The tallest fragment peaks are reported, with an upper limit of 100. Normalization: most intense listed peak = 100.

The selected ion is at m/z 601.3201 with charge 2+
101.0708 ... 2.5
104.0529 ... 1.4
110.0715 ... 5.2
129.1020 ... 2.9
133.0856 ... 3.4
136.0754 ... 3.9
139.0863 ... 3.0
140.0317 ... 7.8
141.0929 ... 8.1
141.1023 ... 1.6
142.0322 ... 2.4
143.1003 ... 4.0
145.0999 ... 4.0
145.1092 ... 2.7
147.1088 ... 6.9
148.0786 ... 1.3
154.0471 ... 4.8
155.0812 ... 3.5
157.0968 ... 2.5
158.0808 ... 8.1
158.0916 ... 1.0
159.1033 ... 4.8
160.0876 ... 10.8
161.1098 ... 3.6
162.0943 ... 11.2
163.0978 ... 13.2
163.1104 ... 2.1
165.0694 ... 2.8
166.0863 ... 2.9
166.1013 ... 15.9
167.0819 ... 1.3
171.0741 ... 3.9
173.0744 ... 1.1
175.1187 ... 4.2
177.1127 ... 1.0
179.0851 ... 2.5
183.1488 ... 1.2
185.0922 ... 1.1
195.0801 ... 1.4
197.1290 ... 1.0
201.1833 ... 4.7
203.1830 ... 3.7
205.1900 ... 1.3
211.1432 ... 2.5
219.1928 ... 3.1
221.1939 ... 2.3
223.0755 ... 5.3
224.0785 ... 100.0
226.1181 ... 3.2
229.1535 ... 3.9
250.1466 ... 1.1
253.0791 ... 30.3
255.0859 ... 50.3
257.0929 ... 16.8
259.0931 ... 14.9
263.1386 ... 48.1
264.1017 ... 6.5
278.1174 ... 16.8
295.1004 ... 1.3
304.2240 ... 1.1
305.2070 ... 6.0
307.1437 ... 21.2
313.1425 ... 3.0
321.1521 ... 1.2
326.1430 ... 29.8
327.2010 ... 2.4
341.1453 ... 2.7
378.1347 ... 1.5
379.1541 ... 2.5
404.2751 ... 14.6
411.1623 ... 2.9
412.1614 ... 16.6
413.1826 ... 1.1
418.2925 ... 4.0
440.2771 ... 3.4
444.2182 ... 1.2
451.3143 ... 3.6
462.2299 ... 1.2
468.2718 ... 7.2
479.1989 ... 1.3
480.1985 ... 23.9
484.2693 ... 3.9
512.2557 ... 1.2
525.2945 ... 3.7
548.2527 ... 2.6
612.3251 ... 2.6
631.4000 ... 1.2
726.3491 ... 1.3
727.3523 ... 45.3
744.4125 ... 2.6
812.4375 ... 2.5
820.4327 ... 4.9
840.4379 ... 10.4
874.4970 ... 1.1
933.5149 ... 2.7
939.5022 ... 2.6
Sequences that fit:
* (+304.21)-YGSDIVPF [99%]
Elemental formula: C50[13C]7H84N11[15N]O16
Calculated mass: 1200.6333 Da
Precursor error: -6.4 ppm
Explained intensity: 18%
Cleavages seen: 7 of 7
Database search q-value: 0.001
Precursor neutral mass: 1200.626 Da
Specificity: one end was not made by the enzyme
Stretches of unproven order: none
Fragment assignments:
mz,ion
136.0754,imm. Y
166.0863,y(1)
263.1386,y(2)
440.2771,a(1)
468.2718,b(1)
525.2945,b(2)
612.3251,b(3)
727.3523,b(4)
812.4375,a(5)
840.4379,b(5)
939.5022,b(6)

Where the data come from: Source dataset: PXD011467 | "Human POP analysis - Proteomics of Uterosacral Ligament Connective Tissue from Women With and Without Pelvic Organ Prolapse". Taxonomy: Homo sapiens. Tissue ground in liquid nitrogen, extracted in SDS/DTT/Tris buffer at 95 °C with sonication, tryptic digestion, iTRAQ labelling, LC-MS/MS on a Q Exactive. The sample: material: uterosacral ligament connective tissue. The digestion used trypsin. Mass spectrometer used: Q Exactive.